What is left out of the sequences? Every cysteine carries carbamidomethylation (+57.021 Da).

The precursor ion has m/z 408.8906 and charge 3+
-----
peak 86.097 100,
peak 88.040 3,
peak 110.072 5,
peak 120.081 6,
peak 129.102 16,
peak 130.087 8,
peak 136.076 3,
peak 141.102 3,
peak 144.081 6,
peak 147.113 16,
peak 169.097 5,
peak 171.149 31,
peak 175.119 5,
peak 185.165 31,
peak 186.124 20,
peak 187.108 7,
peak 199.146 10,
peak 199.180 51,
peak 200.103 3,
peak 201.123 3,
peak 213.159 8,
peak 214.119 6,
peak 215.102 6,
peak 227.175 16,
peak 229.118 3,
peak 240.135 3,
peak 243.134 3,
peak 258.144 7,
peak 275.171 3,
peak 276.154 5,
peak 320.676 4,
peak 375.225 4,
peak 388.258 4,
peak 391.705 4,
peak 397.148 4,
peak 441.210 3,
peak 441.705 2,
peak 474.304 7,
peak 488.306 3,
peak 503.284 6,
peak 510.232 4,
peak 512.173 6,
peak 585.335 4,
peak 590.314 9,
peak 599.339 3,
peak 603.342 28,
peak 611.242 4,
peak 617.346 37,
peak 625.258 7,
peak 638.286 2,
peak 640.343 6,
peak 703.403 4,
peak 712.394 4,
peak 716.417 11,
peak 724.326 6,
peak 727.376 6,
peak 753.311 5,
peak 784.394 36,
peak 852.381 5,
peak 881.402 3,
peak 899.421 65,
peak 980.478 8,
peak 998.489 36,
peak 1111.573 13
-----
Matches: {"ILVDGSHDIQK": "very high, 99%"}
Mods: none | Bond coverage: 10 of 10 | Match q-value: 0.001 | Precursor neutral mass: 1223.650 Da
Marked peaks:
mz,ion
147.113,y1
275.171,y2
388.258,y3
503.284,y4
640.343,y5
320.676,y5 2+
727.376,y6
784.394,y7
899.421,y8
998.489,y9
1111.573,y10
227.175,b2
129.102,y1-H2O
130.087,y1-NH3
258.144,y2-NH3
441.210,y8-H2O 2+
441.705,y8-NH3 2+
980.478,y9-H2O
199.180,a2
185.165,internal LV-CO
187.108,internal VD-CO
201.123,internal DI-CO
213.159,internal LV
215.102,internal VD
229.118,internal DI
397.148,internal DGSH
86.097,imm(L/I)
88.040,imm(D)
110.072,imm(H)

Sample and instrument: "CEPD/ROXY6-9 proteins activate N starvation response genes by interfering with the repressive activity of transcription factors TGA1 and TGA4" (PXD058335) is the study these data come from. Biological source: Arabidopsis thaliana. Recorded for this sample: strain: Col-0; material: root; treatment: biotin 150 µM, 1 h; extract: streptavidin pull-down of biotinylated proteins. Proteolytic enzyme: trypsin. Acquisition instrument: Q Exactive HF. Charge deconvolution was applied to those fragments whose charge was readable.